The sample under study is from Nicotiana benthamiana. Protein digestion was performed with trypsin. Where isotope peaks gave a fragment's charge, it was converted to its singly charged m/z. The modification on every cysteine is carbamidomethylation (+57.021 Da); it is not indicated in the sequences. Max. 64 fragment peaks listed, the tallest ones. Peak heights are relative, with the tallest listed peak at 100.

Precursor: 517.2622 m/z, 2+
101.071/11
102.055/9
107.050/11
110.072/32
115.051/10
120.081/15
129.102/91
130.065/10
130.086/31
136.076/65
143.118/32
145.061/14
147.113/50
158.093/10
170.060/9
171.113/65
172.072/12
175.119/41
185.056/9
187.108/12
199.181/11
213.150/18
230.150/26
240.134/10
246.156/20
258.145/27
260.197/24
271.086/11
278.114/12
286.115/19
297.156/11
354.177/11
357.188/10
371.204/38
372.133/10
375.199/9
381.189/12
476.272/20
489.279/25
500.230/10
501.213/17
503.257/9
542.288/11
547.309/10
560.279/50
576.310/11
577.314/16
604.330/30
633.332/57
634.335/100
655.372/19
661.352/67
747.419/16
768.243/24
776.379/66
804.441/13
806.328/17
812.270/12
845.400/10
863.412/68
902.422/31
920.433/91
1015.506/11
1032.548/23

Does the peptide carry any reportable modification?
Yes, the peptide bears deamidation on N4.

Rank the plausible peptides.
LGSN[Deamidated]GGASEIK (99%)

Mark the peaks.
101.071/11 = unassigned
102.055/9 = immonium E
107.050/11 = unassigned
110.072/32 = unassigned
115.051/10 = unassigned
120.081/15 = unassigned
129.102/91 = y1-H2O
130.065/10 = unassigned
130.086/31 = y1-NH3
136.076/65 = unassigned
143.118/32 = a2
145.061/14 = unassigned
147.113/50 = y1
158.093/10 = unassigned
170.060/9 = unassigned
171.113/65 = b2
172.072/12 = unassigned
175.119/41 = unassigned
185.056/9 = unassigned
187.108/12 = unassigned
199.181/11 = unassigned
213.150/18 = unassigned
230.150/26 = a3
240.134/10 = b3-H2O
246.156/20 = unassigned
258.145/27 = b3
260.197/24 = y2
271.086/11 = unassigned
278.114/12 = unassigned
286.115/19 = unassigned
297.156/11 = unassigned
354.177/11 = unassigned
357.188/10 = unassigned
371.204/38 = unassigned
372.133/10 = unassigned
375.199/9 = unassigned
381.189/12 = unassigned
476.272/20 = y4
489.279/25 = unassigned
500.230/10 = unassigned
501.213/17 = unassigned
503.257/9 = unassigned
542.288/11 = unassigned
547.309/10 = y5
560.279/50 = unassigned
576.310/11 = unassigned
577.314/16 = unassigned
604.330/30 = y6
633.332/57 = unassigned
634.335/100 = unassigned
655.372/19 = unassigned
661.352/67 = y7
747.419/16 = unassigned
768.243/24 = unassigned
776.379/66 = y8
804.441/13 = unassigned
806.328/17 = unassigned
812.270/12 = unassigned
845.400/10 = y9-H2O
863.412/68 = y9
902.422/31 = y10-H2O
920.433/91 = y10
1015.506/11 = unassigned
1032.548/23 = unassigned